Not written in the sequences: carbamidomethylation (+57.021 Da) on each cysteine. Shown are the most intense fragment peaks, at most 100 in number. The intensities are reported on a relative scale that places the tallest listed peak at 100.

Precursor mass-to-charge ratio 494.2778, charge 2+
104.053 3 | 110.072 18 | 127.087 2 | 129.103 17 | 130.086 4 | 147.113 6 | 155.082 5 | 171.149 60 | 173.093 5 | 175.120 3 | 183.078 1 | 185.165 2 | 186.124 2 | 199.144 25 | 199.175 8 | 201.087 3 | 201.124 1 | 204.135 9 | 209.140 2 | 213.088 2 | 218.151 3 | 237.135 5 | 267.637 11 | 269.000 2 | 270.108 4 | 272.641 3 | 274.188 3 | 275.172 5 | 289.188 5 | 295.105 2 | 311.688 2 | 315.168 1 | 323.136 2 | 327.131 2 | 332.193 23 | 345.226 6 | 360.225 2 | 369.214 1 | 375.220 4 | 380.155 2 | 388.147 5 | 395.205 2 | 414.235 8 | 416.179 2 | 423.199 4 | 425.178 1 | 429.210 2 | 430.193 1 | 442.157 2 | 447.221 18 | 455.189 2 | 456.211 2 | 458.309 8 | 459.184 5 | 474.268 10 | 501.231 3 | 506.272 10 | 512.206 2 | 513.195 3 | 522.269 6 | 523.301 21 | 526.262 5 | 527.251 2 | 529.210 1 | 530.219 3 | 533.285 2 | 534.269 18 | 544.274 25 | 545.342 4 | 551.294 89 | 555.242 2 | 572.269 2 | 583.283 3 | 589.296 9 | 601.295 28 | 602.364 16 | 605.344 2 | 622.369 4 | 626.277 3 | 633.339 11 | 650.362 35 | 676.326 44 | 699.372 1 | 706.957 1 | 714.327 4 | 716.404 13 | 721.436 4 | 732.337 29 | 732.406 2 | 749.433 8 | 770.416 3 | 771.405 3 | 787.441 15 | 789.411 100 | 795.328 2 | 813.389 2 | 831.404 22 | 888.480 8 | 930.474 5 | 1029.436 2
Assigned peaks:
ion	m/z
y1+ +K	147.113
y2+ +A	218.151
y3+ +A	289.188
y4+ +A	360.225
y5+ +N	474.268
y6+ +D	589.296
y7+ +S	676.326
y8+ +L	789.411
y8++	395.205
y9+ +V	888.480
b2+ +VV	199.144
b7+	699.372
y1-H2O+	129.103
y1-NH3+	130.086
y2-NH3+	201.124
y6-NH3+	572.269
y8-H2O+	771.405
a2+	171.149
int(SDNA)	388.147
int(LSDN)	430.193
Top candidate: VVLSDNAAAK
Assignment confidence: near certain
Alternative assignments: none
Cleavages seen: 9 of 9
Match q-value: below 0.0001
Looks chimeric with: EAANGSLAVR, 2+, precursor 494.27. Ions: y1+ 175.120, b2+ 201.087, y2+ 274.188, y3+ 345.226, y4+ 458.309, b6+ 530.219, y5+ 545.342, y6+ 602.364, y7+ 716.404, y8+ 787.441

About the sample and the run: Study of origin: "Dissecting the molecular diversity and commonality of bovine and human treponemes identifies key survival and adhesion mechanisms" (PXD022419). The sample: organism: Treponema phagedenis; material: cell pellet. For digestion, trypsin was used. These spectra were measured on Q Exactive.